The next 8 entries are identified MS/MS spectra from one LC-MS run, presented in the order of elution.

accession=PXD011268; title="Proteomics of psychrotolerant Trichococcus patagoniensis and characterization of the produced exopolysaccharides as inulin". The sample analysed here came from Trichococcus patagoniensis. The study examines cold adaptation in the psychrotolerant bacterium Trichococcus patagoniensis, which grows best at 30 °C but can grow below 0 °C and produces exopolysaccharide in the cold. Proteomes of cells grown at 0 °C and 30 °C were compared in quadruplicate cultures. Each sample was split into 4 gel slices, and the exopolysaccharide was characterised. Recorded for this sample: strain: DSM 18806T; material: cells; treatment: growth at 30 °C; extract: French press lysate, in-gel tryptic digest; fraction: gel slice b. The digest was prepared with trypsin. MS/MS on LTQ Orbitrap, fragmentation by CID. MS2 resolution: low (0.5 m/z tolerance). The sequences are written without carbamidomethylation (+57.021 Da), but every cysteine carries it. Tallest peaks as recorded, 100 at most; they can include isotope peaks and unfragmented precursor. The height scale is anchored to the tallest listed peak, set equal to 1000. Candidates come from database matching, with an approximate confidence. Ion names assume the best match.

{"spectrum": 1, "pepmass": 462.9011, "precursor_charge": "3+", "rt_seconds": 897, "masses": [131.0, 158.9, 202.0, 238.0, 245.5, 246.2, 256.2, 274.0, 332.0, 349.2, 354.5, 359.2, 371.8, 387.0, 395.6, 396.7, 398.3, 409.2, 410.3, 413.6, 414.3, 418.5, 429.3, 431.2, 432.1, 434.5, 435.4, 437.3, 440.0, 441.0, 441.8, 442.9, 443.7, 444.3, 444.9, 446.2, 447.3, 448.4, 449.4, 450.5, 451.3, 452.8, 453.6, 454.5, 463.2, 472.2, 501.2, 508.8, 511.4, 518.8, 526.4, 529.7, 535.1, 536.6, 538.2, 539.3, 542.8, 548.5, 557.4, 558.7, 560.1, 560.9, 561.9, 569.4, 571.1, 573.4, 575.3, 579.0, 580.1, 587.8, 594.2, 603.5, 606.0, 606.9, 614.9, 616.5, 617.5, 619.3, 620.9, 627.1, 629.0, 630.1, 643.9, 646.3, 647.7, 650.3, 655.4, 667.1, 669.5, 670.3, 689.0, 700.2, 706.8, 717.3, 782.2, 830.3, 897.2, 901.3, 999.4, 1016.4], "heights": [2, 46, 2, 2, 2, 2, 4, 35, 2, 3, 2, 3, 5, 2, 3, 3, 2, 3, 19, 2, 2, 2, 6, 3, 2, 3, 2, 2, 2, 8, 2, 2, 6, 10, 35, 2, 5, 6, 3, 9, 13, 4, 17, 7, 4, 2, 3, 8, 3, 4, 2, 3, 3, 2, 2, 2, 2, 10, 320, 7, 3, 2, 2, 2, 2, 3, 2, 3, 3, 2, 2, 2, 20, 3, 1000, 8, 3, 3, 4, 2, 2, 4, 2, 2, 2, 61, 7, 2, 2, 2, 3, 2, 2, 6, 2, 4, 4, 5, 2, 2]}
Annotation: [(158.9, "b2"), (274.0, "b3"), (557.4, "y11^2+"), (614.9, "y12^2+"), (650.3, "y13^2+")]
Rank 1: SADPDALNGVDGKK (confidence 90%)
Share of listed intensity explained: 79%; Observed mass: 1385.681 Da

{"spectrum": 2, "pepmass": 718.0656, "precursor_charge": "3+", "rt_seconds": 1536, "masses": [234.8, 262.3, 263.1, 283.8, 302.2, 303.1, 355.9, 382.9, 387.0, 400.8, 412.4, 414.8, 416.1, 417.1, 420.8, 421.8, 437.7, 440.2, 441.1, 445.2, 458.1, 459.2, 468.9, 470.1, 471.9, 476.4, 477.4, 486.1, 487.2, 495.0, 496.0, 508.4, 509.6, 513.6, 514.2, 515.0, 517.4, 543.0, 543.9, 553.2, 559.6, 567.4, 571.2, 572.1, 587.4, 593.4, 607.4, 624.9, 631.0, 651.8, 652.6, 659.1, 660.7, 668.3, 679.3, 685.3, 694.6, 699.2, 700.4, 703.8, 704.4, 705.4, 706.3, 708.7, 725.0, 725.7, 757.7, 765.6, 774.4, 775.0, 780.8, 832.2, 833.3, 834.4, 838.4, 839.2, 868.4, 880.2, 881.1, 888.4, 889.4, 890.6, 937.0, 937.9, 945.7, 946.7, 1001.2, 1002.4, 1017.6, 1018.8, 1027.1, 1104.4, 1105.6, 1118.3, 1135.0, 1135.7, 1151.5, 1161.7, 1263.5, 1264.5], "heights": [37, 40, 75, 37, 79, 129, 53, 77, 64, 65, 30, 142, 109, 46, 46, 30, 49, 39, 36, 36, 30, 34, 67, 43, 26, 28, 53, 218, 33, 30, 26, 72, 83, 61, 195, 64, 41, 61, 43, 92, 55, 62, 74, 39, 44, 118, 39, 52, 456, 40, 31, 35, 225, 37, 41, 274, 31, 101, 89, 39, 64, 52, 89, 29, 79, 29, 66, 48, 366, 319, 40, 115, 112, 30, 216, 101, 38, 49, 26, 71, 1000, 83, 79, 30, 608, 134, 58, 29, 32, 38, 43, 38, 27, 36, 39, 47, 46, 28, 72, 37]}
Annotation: [(263.1, "b2"), (303.1, "b5^2+"), (459.2, "b4-H2O"), (509.6, "y9^2+"), (553.2, "y10^2+"), (631.0, "b17^3+ or y17^3+"), (660.7, "b12^2+ or y12^2+"), (685.3, "y18^3+"), (704.4, "b6"), (774.4, "y14^2+"), (832.2, "y7"), (838.4, "y15^2+"), (889.4, "y8"), (890.6, "y8 iso1"), (945.7, "y17^2+ or b17^2+"), (1017.6, "y9"), (1104.4, "y10"), (1105.6, "y10 iso1"), (1263.5, "b11"), (1264.5, "b11 iso1")]
Rank 1: VYITKVENTSKGPQVFVSR (confidence 99%)
Share of listed intensity explained: 46%; Observed mass: 2151.175 Da

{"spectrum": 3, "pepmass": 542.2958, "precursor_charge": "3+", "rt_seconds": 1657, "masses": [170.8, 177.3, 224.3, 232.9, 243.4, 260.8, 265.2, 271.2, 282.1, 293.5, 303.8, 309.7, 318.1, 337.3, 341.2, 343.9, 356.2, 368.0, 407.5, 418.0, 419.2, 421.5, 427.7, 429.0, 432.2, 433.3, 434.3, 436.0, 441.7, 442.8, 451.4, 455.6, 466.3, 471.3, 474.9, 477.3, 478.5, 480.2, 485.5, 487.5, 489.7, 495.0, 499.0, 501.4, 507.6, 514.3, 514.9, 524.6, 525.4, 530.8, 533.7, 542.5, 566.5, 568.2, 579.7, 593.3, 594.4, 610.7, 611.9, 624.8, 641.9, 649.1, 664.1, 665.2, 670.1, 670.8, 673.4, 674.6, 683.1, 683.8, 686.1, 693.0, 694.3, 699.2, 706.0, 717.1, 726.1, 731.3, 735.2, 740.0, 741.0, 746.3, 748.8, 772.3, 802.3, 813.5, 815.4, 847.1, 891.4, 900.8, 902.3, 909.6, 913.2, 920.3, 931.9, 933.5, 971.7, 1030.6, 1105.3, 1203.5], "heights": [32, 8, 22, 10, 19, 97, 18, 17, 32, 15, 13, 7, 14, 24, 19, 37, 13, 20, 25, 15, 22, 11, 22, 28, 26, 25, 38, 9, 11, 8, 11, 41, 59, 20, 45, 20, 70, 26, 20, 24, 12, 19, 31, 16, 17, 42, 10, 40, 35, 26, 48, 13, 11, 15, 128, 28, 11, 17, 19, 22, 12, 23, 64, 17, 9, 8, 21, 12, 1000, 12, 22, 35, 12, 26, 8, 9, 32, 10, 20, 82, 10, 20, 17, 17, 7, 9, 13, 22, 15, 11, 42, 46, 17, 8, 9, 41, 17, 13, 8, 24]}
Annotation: [(260.8, "b2"), (337.3, "y6^2+"), (432.2, "y3"), (466.3, "y8^2+"), (673.4, "y6"), (683.1, "y12^2+"), (740.0, "b13^2+")]
Rank 1: FLGFTKEEAGLREK (confidence 98%)
Share of listed intensity explained: 39%; Observed mass: 1623.866 Da

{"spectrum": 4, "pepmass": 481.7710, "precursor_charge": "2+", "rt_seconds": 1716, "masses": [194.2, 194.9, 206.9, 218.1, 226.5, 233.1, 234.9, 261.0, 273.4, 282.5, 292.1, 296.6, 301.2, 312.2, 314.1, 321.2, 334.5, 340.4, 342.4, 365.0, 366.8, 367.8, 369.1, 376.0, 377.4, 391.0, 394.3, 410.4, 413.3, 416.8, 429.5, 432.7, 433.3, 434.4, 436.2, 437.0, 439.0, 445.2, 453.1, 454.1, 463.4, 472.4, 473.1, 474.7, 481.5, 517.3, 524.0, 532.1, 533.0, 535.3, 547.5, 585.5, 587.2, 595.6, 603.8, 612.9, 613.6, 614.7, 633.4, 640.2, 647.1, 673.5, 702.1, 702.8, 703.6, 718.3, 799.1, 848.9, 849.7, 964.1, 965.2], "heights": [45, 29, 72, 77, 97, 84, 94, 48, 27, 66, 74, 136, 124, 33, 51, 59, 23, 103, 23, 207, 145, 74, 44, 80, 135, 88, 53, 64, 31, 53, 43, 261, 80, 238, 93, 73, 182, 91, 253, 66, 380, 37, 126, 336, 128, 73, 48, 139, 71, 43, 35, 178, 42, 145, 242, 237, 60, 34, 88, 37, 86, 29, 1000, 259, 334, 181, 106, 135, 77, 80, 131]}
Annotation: [(233.1, "a2"), (472.4, "b4-H2O"), (587.2, "y5"), (702.1, "y6"), (703.6, "b6")]
Rank 1: LFDNVNLK (confidence 95%)
Share of listed intensity explained: 18%; Observed mass: 961.527 Da

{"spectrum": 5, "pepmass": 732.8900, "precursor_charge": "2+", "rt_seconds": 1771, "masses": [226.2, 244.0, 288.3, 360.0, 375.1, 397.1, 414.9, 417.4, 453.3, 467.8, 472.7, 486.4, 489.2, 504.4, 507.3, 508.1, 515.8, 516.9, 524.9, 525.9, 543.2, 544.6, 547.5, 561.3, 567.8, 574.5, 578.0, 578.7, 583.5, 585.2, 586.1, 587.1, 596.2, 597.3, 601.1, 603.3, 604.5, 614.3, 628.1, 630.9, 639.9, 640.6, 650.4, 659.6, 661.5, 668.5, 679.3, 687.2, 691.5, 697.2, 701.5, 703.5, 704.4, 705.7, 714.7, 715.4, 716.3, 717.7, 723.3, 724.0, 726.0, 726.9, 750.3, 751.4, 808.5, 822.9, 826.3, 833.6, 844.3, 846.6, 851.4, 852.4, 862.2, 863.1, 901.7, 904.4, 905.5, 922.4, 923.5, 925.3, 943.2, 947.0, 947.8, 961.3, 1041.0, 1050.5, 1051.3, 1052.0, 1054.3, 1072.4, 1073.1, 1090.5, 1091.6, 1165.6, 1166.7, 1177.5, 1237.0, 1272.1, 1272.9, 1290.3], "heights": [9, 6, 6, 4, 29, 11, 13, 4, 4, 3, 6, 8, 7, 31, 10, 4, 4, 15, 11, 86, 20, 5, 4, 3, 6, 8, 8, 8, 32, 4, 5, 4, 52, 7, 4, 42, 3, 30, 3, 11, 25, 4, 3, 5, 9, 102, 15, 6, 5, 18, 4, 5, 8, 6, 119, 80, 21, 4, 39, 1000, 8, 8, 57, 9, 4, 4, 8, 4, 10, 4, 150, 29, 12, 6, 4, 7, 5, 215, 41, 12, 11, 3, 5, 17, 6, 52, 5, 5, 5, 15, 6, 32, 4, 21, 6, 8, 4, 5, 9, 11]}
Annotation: [(375.1, "y3"), (525.9, "y9^2+"), (583.5, "y10^2+"), (596.2, "b6-H2O"), (597.3, "b6-H2O iso1"), (603.3, "y5"), (604.5, "y5 iso1"), (614.3, "b6"), (639.9, "y11^2+"), (668.5, "y12^2+"), (715.4, "b7"), (716.3, "b7 iso1"), (724.0, "parent-H2O^2+"), (750.3, "y6"), (751.4, "y6 iso1"), (851.4, "y7"), (852.4, "y7 iso1"), (922.4, "y8"), (923.5, "y8 iso1"), (1050.5, "y9"), (1051.3, "y9 iso1"), (1090.5, "b10"), (1091.6, "b10 iso1"), (1165.6, "y10"), (1166.7, "y10 iso1")]
Rank 1: EGLDKATFVESIR (confidence 99%)
Share of listed intensity explained: 75%; Observed mass: 1463.765 Da

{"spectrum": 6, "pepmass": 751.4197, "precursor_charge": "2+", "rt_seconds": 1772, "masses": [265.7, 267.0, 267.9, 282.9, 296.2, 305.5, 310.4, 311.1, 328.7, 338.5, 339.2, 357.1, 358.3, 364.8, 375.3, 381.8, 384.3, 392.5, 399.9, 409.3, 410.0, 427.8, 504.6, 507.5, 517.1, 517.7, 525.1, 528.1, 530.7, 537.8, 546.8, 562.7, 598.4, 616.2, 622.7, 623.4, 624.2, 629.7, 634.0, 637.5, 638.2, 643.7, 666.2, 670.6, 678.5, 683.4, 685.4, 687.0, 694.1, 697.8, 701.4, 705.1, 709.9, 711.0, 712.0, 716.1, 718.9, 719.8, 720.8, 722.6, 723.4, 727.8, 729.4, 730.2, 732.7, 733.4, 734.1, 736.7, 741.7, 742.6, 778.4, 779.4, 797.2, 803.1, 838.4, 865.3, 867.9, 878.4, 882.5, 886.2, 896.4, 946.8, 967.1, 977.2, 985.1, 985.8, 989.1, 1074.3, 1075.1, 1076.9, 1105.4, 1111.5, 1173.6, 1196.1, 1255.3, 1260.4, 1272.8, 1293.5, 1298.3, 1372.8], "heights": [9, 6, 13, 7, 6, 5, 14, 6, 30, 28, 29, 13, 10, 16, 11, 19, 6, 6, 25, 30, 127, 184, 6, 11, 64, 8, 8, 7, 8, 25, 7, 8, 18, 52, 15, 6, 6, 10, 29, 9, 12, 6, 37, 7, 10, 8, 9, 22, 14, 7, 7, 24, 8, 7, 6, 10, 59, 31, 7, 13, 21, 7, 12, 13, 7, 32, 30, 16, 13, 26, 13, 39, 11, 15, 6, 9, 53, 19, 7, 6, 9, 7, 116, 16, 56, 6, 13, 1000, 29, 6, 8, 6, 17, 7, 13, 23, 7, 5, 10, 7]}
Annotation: [(328.7, "b4"), (399.9, "a5"), (410.0, "b5-H2O"), (427.8, "b5"), (517.1, "y5"), (537.8, "y10^2+"), (616.2, "y6"), (666.2, "y13^2+"), (705.1, "b8-H2O"), (723.4, "b8"), (967.1, "b10-H2O"), (985.1, "b10"), (1074.3, "y10"), (1260.4, "y12")]
Rank 1: VAASVPVVYVPDTGK (confidence 99%)
Share of listed intensity explained: 61%; Observed mass: 1500.825 Da

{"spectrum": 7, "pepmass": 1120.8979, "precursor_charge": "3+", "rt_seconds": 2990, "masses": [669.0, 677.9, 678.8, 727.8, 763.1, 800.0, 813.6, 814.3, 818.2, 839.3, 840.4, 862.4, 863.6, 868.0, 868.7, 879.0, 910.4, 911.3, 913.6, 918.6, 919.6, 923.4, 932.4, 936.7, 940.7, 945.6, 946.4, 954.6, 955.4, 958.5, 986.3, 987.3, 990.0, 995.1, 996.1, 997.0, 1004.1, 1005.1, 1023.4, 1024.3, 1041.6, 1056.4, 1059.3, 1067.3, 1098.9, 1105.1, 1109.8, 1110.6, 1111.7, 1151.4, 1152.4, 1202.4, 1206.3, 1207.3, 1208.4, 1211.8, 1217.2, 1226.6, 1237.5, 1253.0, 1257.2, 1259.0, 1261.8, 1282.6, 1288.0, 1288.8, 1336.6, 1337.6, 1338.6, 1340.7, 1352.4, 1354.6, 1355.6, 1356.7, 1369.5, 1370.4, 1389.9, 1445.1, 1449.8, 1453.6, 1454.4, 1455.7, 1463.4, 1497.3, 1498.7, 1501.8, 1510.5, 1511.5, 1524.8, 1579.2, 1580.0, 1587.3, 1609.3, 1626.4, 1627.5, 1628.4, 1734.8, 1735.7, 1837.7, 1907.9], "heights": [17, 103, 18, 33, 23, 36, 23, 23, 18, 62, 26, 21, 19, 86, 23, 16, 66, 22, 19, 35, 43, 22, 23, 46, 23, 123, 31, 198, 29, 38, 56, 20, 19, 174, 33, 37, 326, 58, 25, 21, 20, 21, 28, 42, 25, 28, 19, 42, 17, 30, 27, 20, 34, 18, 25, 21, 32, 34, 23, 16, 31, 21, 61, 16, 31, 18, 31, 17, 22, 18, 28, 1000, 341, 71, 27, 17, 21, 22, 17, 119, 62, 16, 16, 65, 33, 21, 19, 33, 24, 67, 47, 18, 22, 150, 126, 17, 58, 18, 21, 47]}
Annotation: [(677.9, "y13^2+"), (839.3, "y8"), (840.4, "y8 iso1"), (862.4, "b15^2+"), (868.0, "y17^2+"), (910.4, "y9"), (911.3, "y9 iso1"), (932.4, "y18^2+"), (945.6, "b17-H2O^2+"), (954.6, "b17^2+"), (995.1, "b18-H2O^2+"), (1004.1, "b18^2+"), (1023.4, "y10"), (1024.3, "y10 iso1"), (1059.3, "b10"), (1110.6, "y11"), (1111.7, "y11 iso1"), (1151.4, "y21^2+"), (1206.3, "b11"), (1207.3, "b11 iso1"), (1237.5, "y23^2+"), (1336.6, "y13-H2O"), (1337.6, "y13-H2O iso1"), (1354.6, "y13"), (1355.6, "y13 iso1"), (1369.5, "b12"), (1370.4, "b12 iso1"), (1453.6, "y14"), (1454.4, "y14 iso1"), (1524.8, "y15"), (1579.2, "b29^2+"), (1626.4, "b14"), (1627.5, "b14 iso1"), (1734.8, "y17"), (1735.7, "y17 iso1")]
Rank 1: YGENGHQTATFYQEPLAVPFSIASAVQLHGK (confidence 99%)
Share of listed intensity explained: 66%; Observed mass: 3359.672 Da

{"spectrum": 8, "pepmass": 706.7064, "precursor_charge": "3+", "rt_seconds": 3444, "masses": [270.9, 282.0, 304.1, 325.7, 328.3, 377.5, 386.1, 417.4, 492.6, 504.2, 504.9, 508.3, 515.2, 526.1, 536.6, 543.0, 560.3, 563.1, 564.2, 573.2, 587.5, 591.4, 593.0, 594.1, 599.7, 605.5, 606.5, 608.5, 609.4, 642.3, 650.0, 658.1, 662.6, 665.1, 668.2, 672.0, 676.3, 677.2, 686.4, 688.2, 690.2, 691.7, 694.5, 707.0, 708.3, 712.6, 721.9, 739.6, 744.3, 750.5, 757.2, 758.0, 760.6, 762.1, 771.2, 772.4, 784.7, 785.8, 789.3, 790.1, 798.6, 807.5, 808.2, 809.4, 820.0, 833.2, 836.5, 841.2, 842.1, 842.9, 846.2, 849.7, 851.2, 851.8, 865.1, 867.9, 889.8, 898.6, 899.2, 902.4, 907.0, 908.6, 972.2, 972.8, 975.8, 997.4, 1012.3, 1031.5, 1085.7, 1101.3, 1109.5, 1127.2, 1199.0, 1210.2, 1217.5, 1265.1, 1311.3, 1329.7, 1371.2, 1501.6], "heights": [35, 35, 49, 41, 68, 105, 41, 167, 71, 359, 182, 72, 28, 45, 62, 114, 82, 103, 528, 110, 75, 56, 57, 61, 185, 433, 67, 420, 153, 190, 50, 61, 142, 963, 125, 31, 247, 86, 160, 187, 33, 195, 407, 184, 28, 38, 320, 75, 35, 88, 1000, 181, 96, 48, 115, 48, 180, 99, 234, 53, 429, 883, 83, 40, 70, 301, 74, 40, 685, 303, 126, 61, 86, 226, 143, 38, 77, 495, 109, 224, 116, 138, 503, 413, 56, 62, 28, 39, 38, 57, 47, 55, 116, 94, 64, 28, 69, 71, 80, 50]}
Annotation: [(304.1, "y2"), (504.2, "y4"), (564.2, "b10-H2O^2+"), (573.2, "b10^2+"), (599.7, "b11-H2O^2+"), (605.5, "y5"), (606.5, "y5 iso1"), (608.5, "b11^2+"), (665.1, "b12^2+"), (676.3, "y6"), (677.2, "y6 iso1"), (686.4, "y13-H2O^2+"), (721.9, "b13^2+"), (757.2, "b14^2+"), (789.3, "y7"), (790.1, "y7 iso1"), (808.2, "b15^2+"), (851.8, "b16^2+"), (867.9, "y16-H2O^2+"), (902.4, "y8"), (972.2, "b18^2+"), (1329.7, "b12")]
Rank 1: DLHAEYMATIALIATSIER (confidence 99%)
Share of listed intensity explained: 39%; Observed mass: 2117.097 Da